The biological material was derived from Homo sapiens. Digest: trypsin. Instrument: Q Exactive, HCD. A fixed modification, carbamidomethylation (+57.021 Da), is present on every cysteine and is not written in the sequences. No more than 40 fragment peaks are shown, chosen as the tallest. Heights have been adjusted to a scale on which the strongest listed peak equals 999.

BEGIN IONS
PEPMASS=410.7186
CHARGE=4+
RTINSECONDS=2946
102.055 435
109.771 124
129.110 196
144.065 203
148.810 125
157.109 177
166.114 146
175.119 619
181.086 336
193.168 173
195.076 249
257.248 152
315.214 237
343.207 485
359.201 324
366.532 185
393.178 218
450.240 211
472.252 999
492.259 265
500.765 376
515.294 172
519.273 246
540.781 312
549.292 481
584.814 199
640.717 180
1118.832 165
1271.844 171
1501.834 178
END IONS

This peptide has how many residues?
Residues: 14.

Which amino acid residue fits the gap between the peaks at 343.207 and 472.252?
Gap: 129.045 | Match: glutamate (E) | Residue mass: 129.043

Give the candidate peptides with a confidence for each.
RSVEAPTERPGERR (90%)

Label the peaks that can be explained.
- y1 +R, 175.119
- y2 2+ +R, 166.114
- y7 2+, 450.240
- y8 2+ +T, 500.765
- y9 2+ +P, 549.292
- y9 3+, 366.532
- y10 2+ +A, 584.814
- b3 +RSV, 343.207
- b4 +E, 472.252
- y1-H2O, 157.109
- y8-NH3 2+, 492.259
- y9-NH3 2+, 540.781
- a3, 315.214
- immonium E, 102.055

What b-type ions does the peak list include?
b3 and b4.

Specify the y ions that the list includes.
y1, y2, y7, y8, y9 and y10.

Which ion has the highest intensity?
Assignment for m/z 472.252: b4, i.e. the first 4 residues (RSVE), charge 1+.